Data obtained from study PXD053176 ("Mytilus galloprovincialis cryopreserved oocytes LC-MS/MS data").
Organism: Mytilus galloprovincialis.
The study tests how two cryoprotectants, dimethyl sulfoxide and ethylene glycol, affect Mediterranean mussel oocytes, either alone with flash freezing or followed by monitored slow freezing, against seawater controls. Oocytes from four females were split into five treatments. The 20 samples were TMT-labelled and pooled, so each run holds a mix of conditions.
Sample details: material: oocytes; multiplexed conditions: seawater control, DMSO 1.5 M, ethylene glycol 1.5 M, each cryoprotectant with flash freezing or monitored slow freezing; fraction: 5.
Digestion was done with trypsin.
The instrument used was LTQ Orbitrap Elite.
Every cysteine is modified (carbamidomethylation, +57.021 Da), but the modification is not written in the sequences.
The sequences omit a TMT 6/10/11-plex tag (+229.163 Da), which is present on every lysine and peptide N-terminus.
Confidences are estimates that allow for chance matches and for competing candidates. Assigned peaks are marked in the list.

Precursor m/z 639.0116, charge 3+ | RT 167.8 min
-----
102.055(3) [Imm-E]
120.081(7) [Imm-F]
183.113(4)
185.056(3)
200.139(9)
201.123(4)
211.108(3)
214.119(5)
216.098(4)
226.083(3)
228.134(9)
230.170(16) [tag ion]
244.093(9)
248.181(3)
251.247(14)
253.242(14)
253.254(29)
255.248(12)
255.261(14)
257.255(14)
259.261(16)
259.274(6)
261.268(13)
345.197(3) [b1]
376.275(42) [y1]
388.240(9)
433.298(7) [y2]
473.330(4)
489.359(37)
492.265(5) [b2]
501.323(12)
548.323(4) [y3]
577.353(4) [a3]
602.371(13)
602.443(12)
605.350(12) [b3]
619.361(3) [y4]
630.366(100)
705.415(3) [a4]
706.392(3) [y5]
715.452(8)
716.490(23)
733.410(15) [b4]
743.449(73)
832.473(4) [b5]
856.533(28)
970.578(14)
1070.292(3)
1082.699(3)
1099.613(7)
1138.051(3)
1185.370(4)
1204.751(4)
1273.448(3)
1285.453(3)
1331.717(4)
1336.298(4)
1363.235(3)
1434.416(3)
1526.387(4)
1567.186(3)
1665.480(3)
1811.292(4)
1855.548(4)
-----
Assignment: DFLQVFTESADGK (99%)
Mods: only the fixed ones | Elemental formula: C81[13C]8H137N17[15N]2O27 | Cleavages seen: 10 of 12 | Protein: CSMD (MGAL_10B076815, A0A8B6GEX6) | Location: 463-475 | Observed mass: 1914.013 Da | Stretches of unproven order: F6-E8
Another precursor seems to contribute: GTIEILNEVNLIK [z=3] - b2 (388.240), y2 (489.359), b3 (501.323), y3 (602.443), b4 (630.366), y4 (716.490), b5 (743.449), b6 (856.533), b7 (970.578), b8 (1099.613)